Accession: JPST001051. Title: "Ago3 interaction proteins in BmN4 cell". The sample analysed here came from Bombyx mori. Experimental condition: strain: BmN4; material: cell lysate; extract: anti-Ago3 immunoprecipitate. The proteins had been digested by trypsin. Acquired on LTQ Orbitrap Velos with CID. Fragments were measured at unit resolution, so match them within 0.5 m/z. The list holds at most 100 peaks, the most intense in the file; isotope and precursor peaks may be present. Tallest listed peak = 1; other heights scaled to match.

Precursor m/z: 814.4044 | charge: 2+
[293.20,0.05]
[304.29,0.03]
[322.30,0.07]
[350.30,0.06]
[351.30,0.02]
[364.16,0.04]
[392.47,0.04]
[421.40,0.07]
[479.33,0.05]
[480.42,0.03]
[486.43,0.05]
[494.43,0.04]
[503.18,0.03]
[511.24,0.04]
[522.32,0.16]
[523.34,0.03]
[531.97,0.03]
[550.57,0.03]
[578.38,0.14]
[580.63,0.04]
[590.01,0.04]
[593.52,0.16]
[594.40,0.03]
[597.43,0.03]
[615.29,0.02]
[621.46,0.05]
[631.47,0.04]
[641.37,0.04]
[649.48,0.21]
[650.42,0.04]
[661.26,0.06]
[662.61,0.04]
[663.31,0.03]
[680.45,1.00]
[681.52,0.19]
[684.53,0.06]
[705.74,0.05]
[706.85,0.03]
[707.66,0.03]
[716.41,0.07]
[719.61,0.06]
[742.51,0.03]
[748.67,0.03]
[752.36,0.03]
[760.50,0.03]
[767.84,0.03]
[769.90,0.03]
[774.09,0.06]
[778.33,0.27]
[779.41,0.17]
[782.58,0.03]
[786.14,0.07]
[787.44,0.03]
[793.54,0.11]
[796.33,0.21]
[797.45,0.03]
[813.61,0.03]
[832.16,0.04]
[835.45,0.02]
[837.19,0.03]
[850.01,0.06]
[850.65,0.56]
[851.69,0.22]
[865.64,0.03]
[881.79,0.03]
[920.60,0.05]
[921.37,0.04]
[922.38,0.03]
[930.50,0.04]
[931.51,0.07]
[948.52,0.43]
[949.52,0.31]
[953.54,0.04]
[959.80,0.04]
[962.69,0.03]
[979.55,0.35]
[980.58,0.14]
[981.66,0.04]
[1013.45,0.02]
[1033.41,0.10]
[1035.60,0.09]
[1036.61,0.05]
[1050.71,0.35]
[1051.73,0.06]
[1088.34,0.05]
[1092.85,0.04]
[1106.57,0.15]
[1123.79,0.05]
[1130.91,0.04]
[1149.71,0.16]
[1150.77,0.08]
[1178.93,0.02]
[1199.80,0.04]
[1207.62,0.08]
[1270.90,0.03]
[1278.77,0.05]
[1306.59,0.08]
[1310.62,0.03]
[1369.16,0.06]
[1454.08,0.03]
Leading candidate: GEYEVAEGISATVFR, 0.99
Modified residues: none
Molecular formula: C72H110N18O25
Calculated mass: 1626.7890 Da
Intensity explained: 68%
Cleavages seen: 11 of 14
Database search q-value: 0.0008
Source protein: BTB domain-containing protein (101741519, A0A8R1WLU7)
Species: Bombyx mori
Order taken from the database: G1-Y3, F14-R15
Matched peaks: 304.29 [y2-H2O]; 350.30 [b3]; 421.40 [y3]; 479.33 [b4]; 522.32 [y4]; 523.34 [y4 iso1]; 578.38 [b5]; 593.52 [y5]; 594.40 [y5 iso1]; 621.46 [a6]; 649.48 [b6]; 650.42 [b6 iso1]; 680.45 [y6]; 681.52 [y6 iso1]; 760.50 [b7-H2O]; 778.33 [b7]; 779.41 [b7 iso1]; 793.54 [y7]; 835.45 [b8]; 850.65 [y8]; 851.69 [y8 iso1]; 930.50 [b9-H2O]; 948.52 [b9]; 949.52 [b9 iso1]; 979.55 [y9]; 980.58 [y9 iso1]; 1035.60 [b10]; 1036.61 [b10 iso1]; 1050.71 [y10]; 1051.73 [y10 iso1]; 1106.57 [b11]; 1149.71 [y11]; 1150.77 [y11 iso1]; 1207.62 [b12]; 1306.59 [b13]